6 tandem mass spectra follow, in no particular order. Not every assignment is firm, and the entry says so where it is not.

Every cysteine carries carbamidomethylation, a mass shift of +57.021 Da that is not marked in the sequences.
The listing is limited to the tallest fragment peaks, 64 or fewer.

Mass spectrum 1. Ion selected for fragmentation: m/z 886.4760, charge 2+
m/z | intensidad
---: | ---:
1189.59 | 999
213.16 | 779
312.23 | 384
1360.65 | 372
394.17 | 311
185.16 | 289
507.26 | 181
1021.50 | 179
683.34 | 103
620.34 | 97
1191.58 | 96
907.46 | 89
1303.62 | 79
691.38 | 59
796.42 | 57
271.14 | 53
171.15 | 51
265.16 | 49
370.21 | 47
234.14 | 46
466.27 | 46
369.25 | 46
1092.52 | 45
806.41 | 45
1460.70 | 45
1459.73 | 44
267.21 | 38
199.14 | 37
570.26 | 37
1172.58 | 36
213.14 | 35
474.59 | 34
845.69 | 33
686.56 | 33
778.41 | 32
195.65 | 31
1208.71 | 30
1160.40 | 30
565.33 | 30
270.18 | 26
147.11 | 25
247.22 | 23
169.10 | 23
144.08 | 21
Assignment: no confident match

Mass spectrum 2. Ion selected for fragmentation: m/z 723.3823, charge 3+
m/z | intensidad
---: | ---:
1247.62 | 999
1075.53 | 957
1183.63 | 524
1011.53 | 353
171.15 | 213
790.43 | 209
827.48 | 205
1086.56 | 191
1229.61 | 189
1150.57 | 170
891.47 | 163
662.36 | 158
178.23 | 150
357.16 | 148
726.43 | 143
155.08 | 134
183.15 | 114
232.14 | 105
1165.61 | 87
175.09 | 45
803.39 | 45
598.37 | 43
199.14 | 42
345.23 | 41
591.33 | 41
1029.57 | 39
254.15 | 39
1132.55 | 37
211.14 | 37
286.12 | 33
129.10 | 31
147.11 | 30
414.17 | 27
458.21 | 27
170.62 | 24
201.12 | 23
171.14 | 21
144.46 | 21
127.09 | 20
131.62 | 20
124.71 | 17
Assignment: unknown

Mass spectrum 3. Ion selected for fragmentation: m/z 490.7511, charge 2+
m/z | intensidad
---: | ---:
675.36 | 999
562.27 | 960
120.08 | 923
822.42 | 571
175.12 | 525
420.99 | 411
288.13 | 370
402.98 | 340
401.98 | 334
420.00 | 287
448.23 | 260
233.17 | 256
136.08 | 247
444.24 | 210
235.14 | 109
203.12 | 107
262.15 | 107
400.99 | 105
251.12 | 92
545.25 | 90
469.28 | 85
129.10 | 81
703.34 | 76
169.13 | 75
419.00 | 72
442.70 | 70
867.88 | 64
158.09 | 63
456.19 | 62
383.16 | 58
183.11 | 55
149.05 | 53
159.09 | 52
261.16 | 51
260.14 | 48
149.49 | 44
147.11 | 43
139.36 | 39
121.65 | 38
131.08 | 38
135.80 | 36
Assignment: GTFINWSR (confidence 50%) or GTFLNWSR (confidence 50%)
I/L variants: identical fragment masses.
Peak labels, taking the likeliest candidate:
- 175.12: y1
- 262.15: y2
- 448.23: y3
- 562.27: y4
- 675.36: y5
- 822.42: y6
- 158.09: y1-NH3
- 545.25: y4-NH3
- 288.13: b3-H2O
- 131.08: a2
- 233.17: int. FI-CO
- 261.16: int. FI
- 120.08: imm(F)
- 159.09: imm(W)

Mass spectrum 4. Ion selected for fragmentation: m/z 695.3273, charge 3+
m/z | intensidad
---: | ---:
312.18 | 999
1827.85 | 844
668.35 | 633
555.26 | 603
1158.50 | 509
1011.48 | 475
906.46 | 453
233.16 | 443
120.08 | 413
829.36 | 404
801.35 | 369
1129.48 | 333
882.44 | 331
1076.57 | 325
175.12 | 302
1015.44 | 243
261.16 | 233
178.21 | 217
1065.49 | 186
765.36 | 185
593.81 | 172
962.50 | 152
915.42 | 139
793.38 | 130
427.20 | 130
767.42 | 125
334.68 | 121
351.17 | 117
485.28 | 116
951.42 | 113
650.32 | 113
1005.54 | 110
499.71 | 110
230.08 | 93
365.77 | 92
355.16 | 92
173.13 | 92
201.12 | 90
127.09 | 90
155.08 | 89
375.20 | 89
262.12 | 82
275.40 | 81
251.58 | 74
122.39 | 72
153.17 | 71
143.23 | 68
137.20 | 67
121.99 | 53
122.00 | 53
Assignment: unassigned

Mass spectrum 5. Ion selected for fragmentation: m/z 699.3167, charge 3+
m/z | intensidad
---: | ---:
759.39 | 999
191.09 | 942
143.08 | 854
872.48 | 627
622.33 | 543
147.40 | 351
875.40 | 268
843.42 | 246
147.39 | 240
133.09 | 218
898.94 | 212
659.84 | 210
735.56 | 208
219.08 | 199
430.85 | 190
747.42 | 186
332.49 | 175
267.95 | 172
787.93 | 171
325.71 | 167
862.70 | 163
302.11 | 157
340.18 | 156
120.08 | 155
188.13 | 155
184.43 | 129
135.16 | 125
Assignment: not identified

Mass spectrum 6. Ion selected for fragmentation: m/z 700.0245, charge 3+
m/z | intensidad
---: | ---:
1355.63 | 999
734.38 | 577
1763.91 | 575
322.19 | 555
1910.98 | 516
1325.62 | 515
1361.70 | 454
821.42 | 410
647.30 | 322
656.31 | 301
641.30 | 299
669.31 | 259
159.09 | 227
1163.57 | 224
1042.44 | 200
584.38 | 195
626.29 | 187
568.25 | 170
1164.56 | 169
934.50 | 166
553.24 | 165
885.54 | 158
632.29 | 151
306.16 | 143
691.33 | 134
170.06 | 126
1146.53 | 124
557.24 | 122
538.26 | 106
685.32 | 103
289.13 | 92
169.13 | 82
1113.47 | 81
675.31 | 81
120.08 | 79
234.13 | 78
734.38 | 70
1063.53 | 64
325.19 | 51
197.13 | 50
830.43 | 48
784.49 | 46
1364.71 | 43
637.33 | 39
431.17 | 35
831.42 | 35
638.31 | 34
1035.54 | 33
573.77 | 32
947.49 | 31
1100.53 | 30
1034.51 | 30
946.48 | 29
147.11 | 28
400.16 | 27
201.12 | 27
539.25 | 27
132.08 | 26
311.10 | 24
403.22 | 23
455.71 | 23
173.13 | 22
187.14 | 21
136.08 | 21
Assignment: unassigned

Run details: Species listed for the study: Spodoptera frugiperda and Trichoplusia ni. Digestion: trypsin. Peaks come from MaxQuant's processed lists, in which most multiply charged fragments are given as 1+.